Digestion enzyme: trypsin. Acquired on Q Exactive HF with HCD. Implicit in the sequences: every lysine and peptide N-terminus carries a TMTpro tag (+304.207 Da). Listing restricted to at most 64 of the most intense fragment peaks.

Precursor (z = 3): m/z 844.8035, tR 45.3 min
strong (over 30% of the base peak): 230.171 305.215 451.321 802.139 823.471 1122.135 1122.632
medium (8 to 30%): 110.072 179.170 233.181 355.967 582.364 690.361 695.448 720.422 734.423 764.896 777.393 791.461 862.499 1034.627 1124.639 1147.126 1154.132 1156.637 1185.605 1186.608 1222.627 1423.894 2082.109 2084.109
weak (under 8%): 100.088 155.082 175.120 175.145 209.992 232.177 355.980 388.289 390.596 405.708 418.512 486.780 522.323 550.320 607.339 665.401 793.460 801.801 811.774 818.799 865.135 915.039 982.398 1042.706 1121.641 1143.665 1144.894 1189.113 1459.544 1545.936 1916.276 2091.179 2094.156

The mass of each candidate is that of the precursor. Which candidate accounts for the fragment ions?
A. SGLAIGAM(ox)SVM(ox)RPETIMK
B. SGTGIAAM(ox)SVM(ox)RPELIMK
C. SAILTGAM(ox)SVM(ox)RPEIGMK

SGTGIAAM(ox)SVM(ox)RPELIMK, listed as B. Matching the b and y ions to the spectrum gives 5 for A, 10 for B and 3 for C.

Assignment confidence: secure, 99%
Interpreted peaks: intact tag 305.215, y1+ 451.321, a3+ 522.323, b3+ 550.320, y2+ 582.364, b4+ 607.339, y3+ 695.448, b5+ 720.422, b6+ 791.461, prec-CH4SO+++ 823.471, b7+ 862.499, y6+ 1034.627, y16+ 2084.109